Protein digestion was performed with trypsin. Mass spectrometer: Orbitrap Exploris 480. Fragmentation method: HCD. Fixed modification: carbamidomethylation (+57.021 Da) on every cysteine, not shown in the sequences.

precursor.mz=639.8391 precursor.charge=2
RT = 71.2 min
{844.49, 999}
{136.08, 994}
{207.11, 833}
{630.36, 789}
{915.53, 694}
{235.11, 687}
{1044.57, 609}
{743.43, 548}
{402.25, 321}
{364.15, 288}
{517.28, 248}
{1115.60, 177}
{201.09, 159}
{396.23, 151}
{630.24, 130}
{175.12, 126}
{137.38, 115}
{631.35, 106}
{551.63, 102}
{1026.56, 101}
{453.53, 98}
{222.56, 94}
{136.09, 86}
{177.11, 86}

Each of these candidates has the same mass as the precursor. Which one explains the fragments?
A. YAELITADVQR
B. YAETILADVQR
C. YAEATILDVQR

YAEATILDVQR, listed as C. Matched ions (b and y): 8 for A, 8 for B and 11 for C.

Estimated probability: 99%
Annotated peaks: {"y7": 844.49, "Imm-Y": 136.08, "a2": 207.11, "y5": 630.36, "y8": 915.53, "b2": 235.11, "y9": 1044.57, "y6": 743.43, "y3": 402.25, "b3": 364.15, "y4": 517.28, "y10": 1115.60, "internal AE": 201.09, "y1": 175.12, "y9-18": 1026.56}